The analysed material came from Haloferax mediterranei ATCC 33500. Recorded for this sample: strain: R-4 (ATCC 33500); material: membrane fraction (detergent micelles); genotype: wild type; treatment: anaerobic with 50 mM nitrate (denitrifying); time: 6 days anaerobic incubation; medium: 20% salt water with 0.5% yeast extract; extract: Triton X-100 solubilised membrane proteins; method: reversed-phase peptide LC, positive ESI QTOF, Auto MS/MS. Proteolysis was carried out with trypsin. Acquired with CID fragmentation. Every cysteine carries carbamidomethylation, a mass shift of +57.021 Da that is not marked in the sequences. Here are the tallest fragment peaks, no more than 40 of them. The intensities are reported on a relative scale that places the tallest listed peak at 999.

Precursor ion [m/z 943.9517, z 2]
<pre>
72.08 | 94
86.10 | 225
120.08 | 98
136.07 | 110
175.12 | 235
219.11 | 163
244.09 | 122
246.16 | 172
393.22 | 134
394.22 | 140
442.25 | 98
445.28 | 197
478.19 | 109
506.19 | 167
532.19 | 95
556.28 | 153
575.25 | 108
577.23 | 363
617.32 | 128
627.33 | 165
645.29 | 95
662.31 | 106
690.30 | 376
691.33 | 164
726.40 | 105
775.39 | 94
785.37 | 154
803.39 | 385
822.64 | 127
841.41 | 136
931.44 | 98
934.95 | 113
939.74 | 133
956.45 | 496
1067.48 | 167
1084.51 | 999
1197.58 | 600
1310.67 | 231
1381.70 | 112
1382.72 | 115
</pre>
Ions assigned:
* 72.08 = immonium V
* 86.10 = immonium L/I
* 120.08 = immonium F
* 136.07 = immonium Y
* 175.12 = y(1)
* 219.11 = internal-FA
* 246.16 = y(2)
* 393.22 = y(3)
* 445.28 = internal-FALI
* 478.19 = a(5)
* 506.19 = b(5)
* 556.28 = y(4)
* 577.23 = b(6)
* 627.33 = y(5)
* 662.31 = a(7)
* 690.30 = b(7)
* 726.40 = y(6)
* 775.39 = a(8)
* 785.37 = b(8)-H2O
* 803.39 = b(8)
* 841.41 = y(7)
* 931.44 = b(9)
* 934.95 = precursor-H2O++
* 956.45 = y(8)
* 1067.48 = y(9)-NH3
* 1084.51 = y(9)
* 1197.58 = y(10)
* 1310.67 = y(11)
* 1381.70 = y(12)
Call: GDADFALIQN[+0.9840]DVAYFAR
Posterior probability: 99%
Could also be: none close
PTMs: deamidation on N10; Molecular formula: C85H123N21O28; Error: +2.2 ppm; Share of listed intensity explained: 83%; Protein match: C4-dicarboxylate ABC transporter substrate-binding protein (imp, I3R8S8); Protein positions: 106-122; Protein's organism: Haloferax mediterranei; Observed mass: 1885.889 Da; Residues whose order the peaks leave open: G1-F5